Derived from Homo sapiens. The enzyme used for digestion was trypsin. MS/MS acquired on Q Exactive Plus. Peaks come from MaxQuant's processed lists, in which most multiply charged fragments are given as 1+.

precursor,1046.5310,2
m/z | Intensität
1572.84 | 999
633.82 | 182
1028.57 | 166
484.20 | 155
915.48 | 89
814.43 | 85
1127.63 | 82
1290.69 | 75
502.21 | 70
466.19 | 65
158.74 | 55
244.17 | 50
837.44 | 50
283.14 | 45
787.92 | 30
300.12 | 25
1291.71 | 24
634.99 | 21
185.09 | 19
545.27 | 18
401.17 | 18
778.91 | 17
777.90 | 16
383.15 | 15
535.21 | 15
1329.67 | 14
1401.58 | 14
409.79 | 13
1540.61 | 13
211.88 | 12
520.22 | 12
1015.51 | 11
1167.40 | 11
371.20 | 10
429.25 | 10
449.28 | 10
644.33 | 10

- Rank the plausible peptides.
  ESTTTPGQYVLTGLQSGQPK
Confidence in the match: 0.99
Also possible: nothing close

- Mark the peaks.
  244.17 y2, 300.12 b3-H2O, 401.17 b4-H2O, 429.25 y4, 502.21 b5-H2O, 520.22 b5, 545.27 PGQYV internal, 644.33 y6, 777.90 y15-H2O^2, 814.43 y8, 837.44 y16^2, 915.48 y9, 1028.57 y10, 1127.63 y11, 1290.69 y12, 1572.84 y15

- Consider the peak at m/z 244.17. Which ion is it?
  The peak at m/z 244.17 is the ion y2, which here means the last 2 residues (PK), charge 1+.